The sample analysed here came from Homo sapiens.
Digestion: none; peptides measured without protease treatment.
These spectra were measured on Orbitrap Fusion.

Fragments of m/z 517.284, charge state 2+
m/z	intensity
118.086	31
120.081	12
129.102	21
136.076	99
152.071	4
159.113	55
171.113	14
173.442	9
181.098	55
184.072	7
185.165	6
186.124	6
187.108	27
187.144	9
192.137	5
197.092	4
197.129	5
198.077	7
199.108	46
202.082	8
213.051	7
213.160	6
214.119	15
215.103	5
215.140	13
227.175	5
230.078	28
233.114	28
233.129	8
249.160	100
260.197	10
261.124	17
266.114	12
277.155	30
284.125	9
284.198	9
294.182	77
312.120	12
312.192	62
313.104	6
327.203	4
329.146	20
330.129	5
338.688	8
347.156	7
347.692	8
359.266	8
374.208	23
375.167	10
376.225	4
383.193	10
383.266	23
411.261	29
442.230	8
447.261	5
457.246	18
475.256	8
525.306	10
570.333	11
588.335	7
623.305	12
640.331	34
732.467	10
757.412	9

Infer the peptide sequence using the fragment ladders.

The neutral mass of the precursor (m/z 517.284, 2+) is 1032.553 Da.

y series, C-terminal residue first, counted from water plus a proton (19.018):
y1 118.086: +99.068 = V
y2 233.114: +115.028 = D
y3 347.156: +114.042 = N
y? 757.412: +410.256 = a stretch that the mass alone does not identify
Gap between the last y ion and the whole peptide (MH+): 276.15 = possibly L/I + Y (order not shown)

b ions, from the N-terminus, starting at a proton (1.007):
b2 277.155: +276.148 = possibly L/I + Y (order not shown)
b3 374.208: +97.053 = P
b4 475.256: +101.048 = T
b5 588.335: +113.079 = L/I

Between the cleavages of b 588.335 and y 347.156, by the precursor mass: 99.08 = V

Result: [276.148]PTLVNDV, incomplete where a mass is shown. L = Leu or Ile.

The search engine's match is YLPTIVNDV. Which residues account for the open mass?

YL weighs 276.147, for the gap of 276.148.
Whole peptide: calculated 1032.549 Da, measured 1032.553.

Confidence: 99%
Peak assignments: 249.160: a2; 136.076: immonium Y; 294.182: int(LPT-H2O); 312.192: int(LPT); 640.331: int(PTIVND); 118.086: y1; 277.155: b2; 411.261: int(PTIV); 233.114: y2; 374.208: b3; 329.146: y3-H2O; 457.246: b4-H2O; 570.333: b5-H2O; 525.306: int(PTIVN); 757.412: y7; 475.256: b4; 442.230: int(IVND); 588.335: b5; 347.156: y3; 215.103: y2-H2O; 447.261: a4; 330.129: y3-NH3; 327.203: int(IVN)